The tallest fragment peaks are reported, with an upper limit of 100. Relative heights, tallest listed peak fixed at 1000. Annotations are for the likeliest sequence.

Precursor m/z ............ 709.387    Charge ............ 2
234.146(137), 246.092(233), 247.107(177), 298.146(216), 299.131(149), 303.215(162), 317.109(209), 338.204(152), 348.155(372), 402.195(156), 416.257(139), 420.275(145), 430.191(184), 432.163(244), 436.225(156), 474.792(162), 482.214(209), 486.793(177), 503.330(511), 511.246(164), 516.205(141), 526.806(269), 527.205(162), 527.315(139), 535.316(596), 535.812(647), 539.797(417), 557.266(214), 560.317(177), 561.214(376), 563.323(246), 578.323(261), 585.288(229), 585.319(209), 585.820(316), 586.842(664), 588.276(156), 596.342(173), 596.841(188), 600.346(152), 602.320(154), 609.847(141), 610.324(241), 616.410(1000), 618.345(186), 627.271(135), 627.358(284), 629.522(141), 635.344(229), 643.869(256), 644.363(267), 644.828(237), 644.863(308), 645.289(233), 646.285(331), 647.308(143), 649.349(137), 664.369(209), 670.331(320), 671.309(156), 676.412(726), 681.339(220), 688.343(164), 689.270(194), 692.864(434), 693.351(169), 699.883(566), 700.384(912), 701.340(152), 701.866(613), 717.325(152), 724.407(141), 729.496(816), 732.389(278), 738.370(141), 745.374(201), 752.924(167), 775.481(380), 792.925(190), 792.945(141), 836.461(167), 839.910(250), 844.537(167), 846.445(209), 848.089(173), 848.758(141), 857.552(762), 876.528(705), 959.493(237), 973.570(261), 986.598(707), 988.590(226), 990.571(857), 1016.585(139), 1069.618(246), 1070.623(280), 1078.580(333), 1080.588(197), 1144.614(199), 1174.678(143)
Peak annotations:
y2 +KR 303.215
y4 +SL 503.330
y5 +L 616.410
y6 +L 729.496
y7 +Q 857.552
y8 +E 986.598
y9++ +W 586.842
y10++ +N 643.869
b2 +MN 246.092
b3 +W 432.163
b4 +E 561.214
b5 +Q 689.270
y7-H2O++ 420.275
y9-NH3++ 578.323
y10-NH3++ 635.344
parent-H2O++ 700.384
What it could be:
1. MNWEQLLSLKR (good, 90%)
Elemental formula: C63H104N18O17S
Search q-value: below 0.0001
Order taken from the database: S8-L9, K10-R11

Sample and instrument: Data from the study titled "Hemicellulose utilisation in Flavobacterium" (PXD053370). The analysed material came from Flavobacterium sp. F52. Sample details: strain: DSM2064 (UW101); material: whole cells; medium: minimal A medium with xyloglucan. Cleavage enzyme: trypsin. Spectra from Orbitrap Fusion.